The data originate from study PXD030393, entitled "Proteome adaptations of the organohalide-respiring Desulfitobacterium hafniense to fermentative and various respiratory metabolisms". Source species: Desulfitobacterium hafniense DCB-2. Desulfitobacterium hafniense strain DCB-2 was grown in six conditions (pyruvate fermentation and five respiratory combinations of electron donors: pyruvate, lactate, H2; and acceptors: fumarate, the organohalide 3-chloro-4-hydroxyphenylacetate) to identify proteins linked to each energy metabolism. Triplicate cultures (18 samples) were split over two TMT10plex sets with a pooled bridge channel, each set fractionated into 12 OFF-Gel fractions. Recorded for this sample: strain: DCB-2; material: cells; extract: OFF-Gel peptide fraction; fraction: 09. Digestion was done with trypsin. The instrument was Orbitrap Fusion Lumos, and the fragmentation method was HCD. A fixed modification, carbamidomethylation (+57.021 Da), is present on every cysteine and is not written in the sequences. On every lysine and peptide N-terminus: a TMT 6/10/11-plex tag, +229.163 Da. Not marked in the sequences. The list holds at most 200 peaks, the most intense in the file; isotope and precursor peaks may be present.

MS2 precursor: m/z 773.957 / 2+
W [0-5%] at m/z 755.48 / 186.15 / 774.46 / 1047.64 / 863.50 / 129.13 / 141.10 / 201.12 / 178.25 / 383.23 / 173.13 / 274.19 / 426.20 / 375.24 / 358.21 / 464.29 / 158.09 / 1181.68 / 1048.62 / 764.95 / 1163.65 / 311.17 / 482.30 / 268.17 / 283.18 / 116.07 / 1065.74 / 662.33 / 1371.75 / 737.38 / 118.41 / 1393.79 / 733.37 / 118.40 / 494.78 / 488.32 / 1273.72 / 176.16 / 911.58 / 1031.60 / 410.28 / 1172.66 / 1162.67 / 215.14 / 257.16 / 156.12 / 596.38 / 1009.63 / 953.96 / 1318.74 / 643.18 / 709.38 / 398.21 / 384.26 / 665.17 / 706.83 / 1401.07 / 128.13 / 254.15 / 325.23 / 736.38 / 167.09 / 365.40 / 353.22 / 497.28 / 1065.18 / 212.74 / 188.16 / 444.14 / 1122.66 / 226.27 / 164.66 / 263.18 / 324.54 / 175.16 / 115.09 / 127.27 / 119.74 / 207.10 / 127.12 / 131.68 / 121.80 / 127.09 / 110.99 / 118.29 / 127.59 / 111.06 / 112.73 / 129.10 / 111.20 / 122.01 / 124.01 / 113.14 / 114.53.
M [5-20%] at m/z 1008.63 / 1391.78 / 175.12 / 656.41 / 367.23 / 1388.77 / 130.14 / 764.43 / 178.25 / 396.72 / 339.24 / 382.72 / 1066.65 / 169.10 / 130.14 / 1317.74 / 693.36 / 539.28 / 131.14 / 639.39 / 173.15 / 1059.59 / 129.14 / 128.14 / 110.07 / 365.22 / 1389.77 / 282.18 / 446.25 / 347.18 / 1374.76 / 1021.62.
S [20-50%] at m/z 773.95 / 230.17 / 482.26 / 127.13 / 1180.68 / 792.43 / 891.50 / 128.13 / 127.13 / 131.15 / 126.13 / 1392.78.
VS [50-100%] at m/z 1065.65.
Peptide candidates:
1. HDGPGVVPALTVR - 0.99
Modified residues: only the fixed ones
Chemical formula: C66[13C]4H116N19[15N]O19
Calculated mass: 1545.8830 Da
Bonds covered: 12 of 12
Source protein: Molybdopterin oxidoreductase (Dhaf_3471, B8FQ28)
Organism: Desulfitobacterium hafniense
Neutral mass: 1545.899 Da
Peak annotations: 110.07 H immonium, 126.13 tag reporter, 127.12 tag reporter, 127.13 tag reporter, 127.13 tag reporter, 128.13 tag reporter, 128.13 tag reporter, 128.14 tag reporter, 129.13 tag reporter, 129.14 tag reporter, 130.14 tag reporter, 130.14 tag reporter, 131.14 tag reporter, 131.15 tag reporter, 141.10 int PA-CO, 158.09 y1-NH3, 169.10 int PA, 173.13 int TV-CO, 175.12 y1, 201.12 int TV, 215.14 int LT, 230.17 tag ion, 254.15 int PGV, 257.16 y2-NH3, 268.17 int VPA, 274.19 y2, 282.18 int PAL, 311.17 int GPGV, 339.24 a1, 353.22 int PGVV, 358.21 y3-NH3, 367.23 b1, 375.24 y3, 383.23 int PALT, 396.72 b6++, 446.25 b7++, 482.26 b2, 482.30 int PALTV, 488.32 y4, 494.78 b8++, 539.28 b3, 639.39 y6-NH3, 656.41 y6, 693.36 b5, 755.48 y7, 764.43 a6, 764.95 prec-H2O++, 773.95 prec++, 774.46 prec++ M+1, 792.43 b6, 863.50 a7, 891.50 b7, 911.58 y9, 1008.63 y10, 1009.63 y10 M+1, 1031.60 a9, 1047.64 y11-H2O, 1048.62 y11-NH3, 1059.59 b9, 1065.65 y11, 1066.65 y11 M+1, 1162.67 y12-H2O, 1163.65 y12-NH3, 1180.68 y12, 1181.68 y12 M+1, 1273.72 b11